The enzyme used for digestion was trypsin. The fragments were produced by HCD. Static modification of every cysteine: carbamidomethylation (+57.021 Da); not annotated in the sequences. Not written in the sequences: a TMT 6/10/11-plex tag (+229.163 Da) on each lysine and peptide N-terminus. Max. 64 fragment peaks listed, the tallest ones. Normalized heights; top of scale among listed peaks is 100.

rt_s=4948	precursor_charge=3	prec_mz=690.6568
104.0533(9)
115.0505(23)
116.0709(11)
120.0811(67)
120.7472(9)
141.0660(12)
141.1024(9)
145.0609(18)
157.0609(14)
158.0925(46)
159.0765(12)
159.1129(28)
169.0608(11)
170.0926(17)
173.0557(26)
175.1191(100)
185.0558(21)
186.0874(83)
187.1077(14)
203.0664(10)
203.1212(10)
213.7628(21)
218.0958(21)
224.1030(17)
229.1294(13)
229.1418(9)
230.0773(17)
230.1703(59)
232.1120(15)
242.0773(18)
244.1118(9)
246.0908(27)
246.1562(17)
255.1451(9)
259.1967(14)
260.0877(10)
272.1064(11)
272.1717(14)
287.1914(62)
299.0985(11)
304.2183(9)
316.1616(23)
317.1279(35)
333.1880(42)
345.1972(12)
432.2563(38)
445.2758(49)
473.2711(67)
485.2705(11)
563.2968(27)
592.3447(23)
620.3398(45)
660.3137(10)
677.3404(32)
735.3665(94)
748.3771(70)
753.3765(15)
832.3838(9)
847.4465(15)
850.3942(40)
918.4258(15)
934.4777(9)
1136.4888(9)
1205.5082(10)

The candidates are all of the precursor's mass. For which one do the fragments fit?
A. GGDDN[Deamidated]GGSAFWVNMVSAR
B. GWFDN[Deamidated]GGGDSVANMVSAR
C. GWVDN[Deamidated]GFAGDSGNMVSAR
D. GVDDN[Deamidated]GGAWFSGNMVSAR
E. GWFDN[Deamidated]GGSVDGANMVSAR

Choice B (GWFDN[Deamidated]GGGDSVANMVSAR). Ion types: b and y; matched: 7 for A, 15 for B, 8 for C, 7 for D and 12 for E.

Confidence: 0.99
Labelled peaks: 104.0533 (imm. M); 115.0505 (int(GG)); 120.0811 (imm. F); 141.0660 (int(SA-H2O)); 145.0609 (int(N[Deamidated]G-CO)); 158.0925 (y1-NH3); 159.0765 (int(SA)); 159.1129 (int(SV-CO)); 173.0557 (int(N[Deamidated]G)); 175.1191 (y1); 185.0558 (int(DS-H2O)); 186.0874 (int(AN)); 187.1077 (int(SV)); 203.0664 (int(DS)); 218.0958 (int(NM-CO)); 229.1294 (y2-NH3); 230.0773 (int(N[Deamidated]GG)); 230.1703 (tag ion); 242.0773 (int(GDS-H2O)); 246.0908 (int(NM)); 246.1562 (y2); 259.1967 (a1); 260.0877 (int(GDS)); 287.1914 (b1); 316.1616 (y3-NH3); 317.1279 (int(ANM)); 333.1880 (y3); 432.2563 (y4); 445.2758 (a2); 473.2711 (b2); 563.2968 (y5); 592.3447 (a3); 620.3398 (b3); 660.3137 (y6-NH3); 677.3404 (y6); 735.3665 (b4); 748.3771 (y7); 832.3838 (b5-H2O); 847.4465 (y8); 850.3942 (b5); 934.4777 (y9); 1136.4888 (b9); 1205.5082 (b10-H2O)